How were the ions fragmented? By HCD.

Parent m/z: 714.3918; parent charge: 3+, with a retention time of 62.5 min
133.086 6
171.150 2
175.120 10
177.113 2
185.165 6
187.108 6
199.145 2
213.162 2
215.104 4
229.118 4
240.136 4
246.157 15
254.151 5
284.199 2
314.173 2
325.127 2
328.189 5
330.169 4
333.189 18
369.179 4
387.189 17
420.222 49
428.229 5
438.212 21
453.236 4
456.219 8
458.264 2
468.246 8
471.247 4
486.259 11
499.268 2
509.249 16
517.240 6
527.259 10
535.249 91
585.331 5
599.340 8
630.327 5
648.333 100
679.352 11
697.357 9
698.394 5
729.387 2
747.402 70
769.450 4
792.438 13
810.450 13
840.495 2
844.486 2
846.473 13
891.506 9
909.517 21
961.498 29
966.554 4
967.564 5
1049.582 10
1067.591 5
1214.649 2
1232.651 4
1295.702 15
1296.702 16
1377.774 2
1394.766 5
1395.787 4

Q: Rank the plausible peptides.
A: GGGGGGLAGLLVGTLDVVLDSSAR
Reliability: confident, 99%

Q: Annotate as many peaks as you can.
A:
171.150: internal VV-CO
175.120: y1
185.165: internal LV-CO
187.108: internal DV-CO
199.145: internal VV
213.162: internal LV
215.104: internal DV
229.118: internal LD
246.157: y2
284.199: internal GLL
314.173: internal DVV
325.127: b6-H2O
328.189: internal LDV
330.169: internal TLD
333.189: y3
387.189: internal GTLD
420.222: y4
428.229: a7
438.212: b7-H2O
456.219: b7
509.249: b8-H2O
517.240: y5-H2O
527.259: b8
535.249: y5
630.327: y6-H2O
648.333: y6
679.352: b10-H2O
729.387: y7-H2O
747.402: y7
792.438: b11-H2O
810.450: b11
846.473: y8
891.506: b12-H2O
909.517: b12
961.498: y9
1049.582: b14-H2O
1067.591: b14
1214.649: y12-H2O
1232.651: y12
1295.702: b16
1296.702: b16+i
1394.766: b17

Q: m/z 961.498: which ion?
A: Ion: y9. m/z: 961.498. Corresponds to the last 9 residues (DVVLDSSAR), charge 1+.